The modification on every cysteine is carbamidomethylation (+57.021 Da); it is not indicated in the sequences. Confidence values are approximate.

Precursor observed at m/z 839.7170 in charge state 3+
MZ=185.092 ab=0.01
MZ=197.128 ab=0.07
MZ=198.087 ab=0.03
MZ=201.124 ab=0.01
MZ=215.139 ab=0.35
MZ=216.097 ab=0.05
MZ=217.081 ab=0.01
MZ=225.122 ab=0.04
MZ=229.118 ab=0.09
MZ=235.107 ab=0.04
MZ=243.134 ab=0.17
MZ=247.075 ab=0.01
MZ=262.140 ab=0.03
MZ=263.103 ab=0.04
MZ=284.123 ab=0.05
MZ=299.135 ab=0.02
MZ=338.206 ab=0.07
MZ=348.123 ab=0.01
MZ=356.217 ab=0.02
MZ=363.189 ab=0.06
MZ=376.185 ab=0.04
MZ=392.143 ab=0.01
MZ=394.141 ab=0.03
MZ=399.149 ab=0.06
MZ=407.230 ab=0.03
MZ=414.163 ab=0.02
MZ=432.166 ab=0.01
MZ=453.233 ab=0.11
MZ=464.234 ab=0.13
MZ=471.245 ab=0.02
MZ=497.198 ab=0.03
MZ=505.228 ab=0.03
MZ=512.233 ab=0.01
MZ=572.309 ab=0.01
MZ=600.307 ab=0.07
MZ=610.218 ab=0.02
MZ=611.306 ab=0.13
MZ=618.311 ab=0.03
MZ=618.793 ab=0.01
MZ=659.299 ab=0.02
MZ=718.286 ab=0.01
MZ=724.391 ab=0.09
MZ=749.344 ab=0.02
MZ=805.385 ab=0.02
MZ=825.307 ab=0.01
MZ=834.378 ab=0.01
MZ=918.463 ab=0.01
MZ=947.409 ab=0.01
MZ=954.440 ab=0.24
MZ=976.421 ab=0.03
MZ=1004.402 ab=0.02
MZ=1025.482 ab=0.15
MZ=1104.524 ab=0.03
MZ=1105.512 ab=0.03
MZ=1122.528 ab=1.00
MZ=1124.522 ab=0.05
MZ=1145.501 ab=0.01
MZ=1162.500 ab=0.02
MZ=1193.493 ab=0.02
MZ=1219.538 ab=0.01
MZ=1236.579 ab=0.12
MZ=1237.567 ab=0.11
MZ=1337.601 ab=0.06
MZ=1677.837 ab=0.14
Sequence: EILDFMDTNTTNPADDLFTTDK
P(correct): 99%
PTMs: none
Chemical formula: C108H165N25O42S
Precursor error: +1.1 ppm
Share of listed intensity explained: 83%
Cleavages seen: 15 of 21
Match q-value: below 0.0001
Protein match: Beta-catenin-like protein 1 N-terminal domain-containing protein (SMACR_08676, A0A8S8ZMN8)
Residues: 96-117
Species: Sordaria macrospora
Stretches of unproven order: E1-I2, D7-T10, D21-K22
Ion assignments:
MZ=185.092 ab=0.01 ann=?
MZ=197.128 ab=0.07 ann=?
MZ=198.087 ab=0.03 ann=int TN-H2O
MZ=201.124 ab=0.01 ann=int LD-CO
MZ=215.139 ab=0.35 ann=a2
MZ=216.097 ab=0.05 ann=int TN
MZ=217.081 ab=0.01 ann=int DT
MZ=225.122 ab=0.04 ann=b2-H2O
MZ=229.118 ab=0.09 ann=int LD
MZ=235.107 ab=0.04 ann=int DF-CO
MZ=243.134 ab=0.17 ann=b2
MZ=247.075 ab=0.01 ann=int MD
MZ=262.140 ab=0.03 ann=y2
MZ=263.103 ab=0.04 ann=int DF
MZ=284.123 ab=0.05 ann=int PAD
MZ=299.135 ab=0.02 ann=?
MZ=338.206 ab=0.07 ann=b3-H2O
MZ=348.123 ab=0.01 ann=int MDT
MZ=356.217 ab=0.02 ann=b3
MZ=363.189 ab=0.06 ann=y3
MZ=376.185 ab=0.04 ann=int LDF
MZ=392.143 ab=0.01 ann=?
MZ=394.141 ab=0.03 ann=int DFM
MZ=399.149 ab=0.06 ann=int PADD
MZ=407.230 ab=0.03 ann=?
MZ=414.163 ab=0.02 ann=?
MZ=432.166 ab=0.01 ann=?
MZ=453.233 ab=0.11 ann=b4-H2O
MZ=464.234 ab=0.13 ann=y4
MZ=471.245 ab=0.02 ann=b4
MZ=497.198 ab=0.03 ann=?
MZ=505.228 ab=0.03 ann=?
MZ=512.233 ab=0.01 ann=int PADDL
MZ=572.309 ab=0.01 ann=?
MZ=600.307 ab=0.07 ann=b5-H2O
MZ=610.218 ab=0.02 ann=?
MZ=611.306 ab=0.13 ann=y5
MZ=618.311 ab=0.03 ann=b5
MZ=618.793 ab=0.01 ann=y11 2+
MZ=659.299 ab=0.02 ann=int PADDLF
MZ=718.286 ab=0.01 ann=?
MZ=724.391 ab=0.09 ann=y6
MZ=749.344 ab=0.02 ann=b6
MZ=805.385 ab=0.02 ann=?
MZ=825.307 ab=0.01 ann=?
MZ=834.378 ab=0.01 ann=?
MZ=918.463 ab=0.01 ann=?
MZ=947.409 ab=0.01 ann=b8-H2O
MZ=954.440 ab=0.24 ann=y8
MZ=976.421 ab=0.03 ann=?
MZ=1004.402 ab=0.02 ann=?
MZ=1025.482 ab=0.15 ann=y9
MZ=1104.524 ab=0.03 ann=y10-H2O
MZ=1105.512 ab=0.03 ann=y10-NH3
MZ=1122.528 ab=1.00 ann=y10
MZ=1124.522 ab=0.05 ann=?
MZ=1145.501 ab=0.01 ann=?
MZ=1162.500 ab=0.02 ann=b10-H2O
MZ=1193.493 ab=0.02 ann=?
MZ=1219.538 ab=0.01 ann=y11-NH3
MZ=1236.579 ab=0.12 ann=y11
MZ=1237.567 ab=0.11 ann=?
MZ=1337.601 ab=0.06 ann=y12
MZ=1677.837 ab=0.14 ann=?

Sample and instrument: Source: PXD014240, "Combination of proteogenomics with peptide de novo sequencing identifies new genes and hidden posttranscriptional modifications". Species of origin: Sordaria macrospora. Sample conditions: strain: R19027 (wild type); genotype: wild type; genome: PRJNA391581; material: mycelium; time: 7 days; medium: BMM liquid medium; method: trypsin digestion, pH 8. The protease used was trypsin.